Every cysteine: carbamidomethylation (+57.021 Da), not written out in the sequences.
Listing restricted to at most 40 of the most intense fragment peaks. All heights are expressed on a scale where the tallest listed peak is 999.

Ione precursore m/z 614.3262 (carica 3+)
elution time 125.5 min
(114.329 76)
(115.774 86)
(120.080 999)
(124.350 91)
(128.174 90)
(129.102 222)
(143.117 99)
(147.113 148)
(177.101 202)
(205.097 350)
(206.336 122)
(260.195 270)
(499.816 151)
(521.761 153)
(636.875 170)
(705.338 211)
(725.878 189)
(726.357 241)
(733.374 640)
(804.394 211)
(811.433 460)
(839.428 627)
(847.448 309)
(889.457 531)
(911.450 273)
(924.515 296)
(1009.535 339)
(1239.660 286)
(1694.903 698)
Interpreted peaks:
y1+: 147.11
y2+: 260.20
y7+: 733.37
y9+: 889.46
y17++: 847.45
b2+: 205.10
b7+: 726.36
b8+: 839.43
b10+: 1009.54
y1-H2O+: 129.10
a2+: 177.10
a8+: 811.43
imm F: 120.08
Proposed peptide: FGADVITILGVAEDASIK, carrying a sodium ion in place of a proton (+21.982 Da) at an undetermined site (fairly high, 90%)
Protein's organism: Staphylococcus aureus
Precursor neutral mass: 1839.957 Da

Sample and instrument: Sample species: Staphylococcus aureus. Digestion protease: trypsin. The spectra were recorded on Orbitrap Fusion Lumos.